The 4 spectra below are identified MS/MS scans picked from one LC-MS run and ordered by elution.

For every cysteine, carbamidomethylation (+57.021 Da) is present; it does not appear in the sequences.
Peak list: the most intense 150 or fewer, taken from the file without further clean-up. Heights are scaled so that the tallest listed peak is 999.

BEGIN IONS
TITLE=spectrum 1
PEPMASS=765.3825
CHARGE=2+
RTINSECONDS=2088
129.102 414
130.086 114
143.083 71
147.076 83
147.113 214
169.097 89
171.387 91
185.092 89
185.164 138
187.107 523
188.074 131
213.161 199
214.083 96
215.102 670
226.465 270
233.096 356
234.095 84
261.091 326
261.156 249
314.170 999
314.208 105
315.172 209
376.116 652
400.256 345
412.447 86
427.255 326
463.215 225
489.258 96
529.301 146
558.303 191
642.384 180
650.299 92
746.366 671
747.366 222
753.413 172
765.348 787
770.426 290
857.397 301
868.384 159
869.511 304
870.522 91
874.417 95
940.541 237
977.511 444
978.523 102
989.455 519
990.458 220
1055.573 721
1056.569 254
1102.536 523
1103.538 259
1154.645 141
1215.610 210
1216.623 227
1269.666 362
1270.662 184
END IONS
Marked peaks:
y1 +K: 147.113
y4 +GPV: 400.256
y5 +E: 529.301
y6 +L: 642.384
y8 +VQ: 869.511
y9 +A: 940.541
y10 +D: 1055.573
y11 +V: 1154.645
y12 +D: 1269.666
b2 +ME: 261.091
b3 +D: 376.116
y1-H2O: 129.102
y1-NH3: 130.086
y7-NH3: 753.413
a2: 233.096
y8 iso1: 870.522
y10 iso1: 1056.569
y12 iso1: 1270.662
Candidate sequences:
  MEDVDAVQLEGPVK (confidence 99%)
Order not fixed by the main ion series: M1-E2, V7-Q8, G11-V13
Likely co-fragmented peptide: DVVLLDQPSVSDNK (2+), giving b2 215.102, y2 261.156, b3 314.170, b4 427.255, y4 463.215, y7 746.366, y9 989.455, y10 1102.536

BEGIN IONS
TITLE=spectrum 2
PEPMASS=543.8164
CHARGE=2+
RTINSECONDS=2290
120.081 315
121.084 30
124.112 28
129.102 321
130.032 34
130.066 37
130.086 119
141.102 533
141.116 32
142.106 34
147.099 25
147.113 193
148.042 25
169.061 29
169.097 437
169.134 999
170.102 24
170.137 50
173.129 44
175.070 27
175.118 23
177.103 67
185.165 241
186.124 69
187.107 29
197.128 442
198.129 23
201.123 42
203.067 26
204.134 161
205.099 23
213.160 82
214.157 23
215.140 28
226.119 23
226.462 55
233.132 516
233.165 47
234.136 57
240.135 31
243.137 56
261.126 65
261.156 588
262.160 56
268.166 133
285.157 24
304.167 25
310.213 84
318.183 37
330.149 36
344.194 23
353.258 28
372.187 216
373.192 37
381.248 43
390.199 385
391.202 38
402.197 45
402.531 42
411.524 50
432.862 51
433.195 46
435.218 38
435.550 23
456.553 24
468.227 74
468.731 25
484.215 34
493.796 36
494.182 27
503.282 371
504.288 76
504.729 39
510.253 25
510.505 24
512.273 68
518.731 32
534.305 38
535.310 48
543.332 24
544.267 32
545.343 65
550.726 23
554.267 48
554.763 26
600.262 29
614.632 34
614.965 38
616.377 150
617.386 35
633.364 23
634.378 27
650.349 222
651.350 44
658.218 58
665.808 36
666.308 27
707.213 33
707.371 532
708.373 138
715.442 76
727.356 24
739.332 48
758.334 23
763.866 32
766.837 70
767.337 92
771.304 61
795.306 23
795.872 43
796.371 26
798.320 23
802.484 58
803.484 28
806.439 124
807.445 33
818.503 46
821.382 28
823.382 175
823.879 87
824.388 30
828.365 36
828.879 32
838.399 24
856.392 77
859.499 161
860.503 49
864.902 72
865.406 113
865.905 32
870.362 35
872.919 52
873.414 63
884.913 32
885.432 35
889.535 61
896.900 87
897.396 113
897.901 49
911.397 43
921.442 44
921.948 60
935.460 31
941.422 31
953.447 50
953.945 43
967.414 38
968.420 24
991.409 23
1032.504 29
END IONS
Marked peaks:
y1 +R: 175.118
y6: 616.377
y7 +V: 715.442
y8 +S: 802.484
y9 +G: 859.499
b4: 285.157
b5 +S: 372.187
a5: 344.194
b5 iso1: 373.192
y6 iso1: 617.386
y8 iso1: 803.484
y9 iso1: 860.503
Candidate sequences:
  GGIGSVASAVLR (confidence 90%)
Order not fixed by the main ion series: G1-I3, A7-L11

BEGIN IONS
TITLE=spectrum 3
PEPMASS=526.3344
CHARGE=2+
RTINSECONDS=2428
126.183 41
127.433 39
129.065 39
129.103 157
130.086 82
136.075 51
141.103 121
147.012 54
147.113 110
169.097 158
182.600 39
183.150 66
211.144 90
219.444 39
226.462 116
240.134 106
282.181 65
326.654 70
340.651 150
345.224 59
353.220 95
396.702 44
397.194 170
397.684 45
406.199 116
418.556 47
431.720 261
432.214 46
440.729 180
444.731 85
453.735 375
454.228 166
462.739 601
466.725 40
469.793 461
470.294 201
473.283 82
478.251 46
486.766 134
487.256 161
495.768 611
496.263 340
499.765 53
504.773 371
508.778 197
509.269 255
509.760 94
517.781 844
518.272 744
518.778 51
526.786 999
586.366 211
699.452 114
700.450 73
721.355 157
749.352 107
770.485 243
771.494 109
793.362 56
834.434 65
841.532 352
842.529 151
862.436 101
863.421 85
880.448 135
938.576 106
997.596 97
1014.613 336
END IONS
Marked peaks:
y3 +GLR: 345.224
y4 +Q: 473.283
y5 +I: 586.366
y6 +L: 699.452
y7 +A: 770.485
y8 +A: 841.532
y9 +P: 938.576
y9(2+): 469.793
b2 +LP: 211.144
b3 +A: 282.181
b4 +A: 353.220
a2: 183.150
y9(2+) iso1: 470.294
y6 iso1: 700.450
y7 iso1: 771.494
y8 iso1: 842.529
Candidate sequences:
  LPAALIQGLR (confidence 99%)
Order not fixed by the main ion series: G8-R10

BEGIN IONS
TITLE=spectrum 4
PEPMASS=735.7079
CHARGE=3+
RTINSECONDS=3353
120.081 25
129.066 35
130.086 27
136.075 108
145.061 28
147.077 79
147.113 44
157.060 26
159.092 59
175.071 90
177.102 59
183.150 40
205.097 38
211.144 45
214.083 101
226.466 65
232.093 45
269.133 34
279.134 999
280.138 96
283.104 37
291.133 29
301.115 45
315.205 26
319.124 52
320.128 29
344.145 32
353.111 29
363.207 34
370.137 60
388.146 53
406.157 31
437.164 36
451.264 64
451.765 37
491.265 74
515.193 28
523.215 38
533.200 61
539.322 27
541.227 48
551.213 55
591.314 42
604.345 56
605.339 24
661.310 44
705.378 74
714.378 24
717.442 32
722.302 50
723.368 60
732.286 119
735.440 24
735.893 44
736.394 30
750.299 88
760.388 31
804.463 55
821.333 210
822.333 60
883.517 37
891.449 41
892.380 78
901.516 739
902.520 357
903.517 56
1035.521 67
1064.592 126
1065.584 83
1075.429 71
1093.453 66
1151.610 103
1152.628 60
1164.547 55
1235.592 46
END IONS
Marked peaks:
y1 +K: 147.113
y7: 705.378
y8 +W: 891.449
y10 +GS: 1035.521
y11 +E: 1164.547
y12 +A: 1235.592
y14(2+) +PL: 723.368
b2 +GF: 205.097
b6: 661.310
b7 +V: 760.388
y1-NH3: 130.086
a2: 177.102
imm(F): 120.081
imm(W): 159.092
Candidate sequences:
  GFLDEVVPLAEGSWSEATGLK (confidence 90%)
Order not fixed by the main ion series: G1-F2, L3-V6, P8-L9, G12-S13, S15-L20

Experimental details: The study examines the function of DivIVA-domain proteins of Mycobacterium smegmatis, here the interaction partners of Msm5083 in lipid biogenesis. Anti-FLAG immunoprecipitates from a strain expressing 3XFLAG-tagged Msm5083 and from a control strain carrying the empty 3XFLAG vector, both grown 12 h, were compared in four biological replicates each. Sample conditions: organism: Mycobacterium smegmatis; material: cell lysate immunoprecipitate; treatment: anti-FLAG pull-down; time: 12 h growth. Proteins were proteolysed with trypsin. Peptides were fragmented with HCD and the spectra were recorded on orbitrap.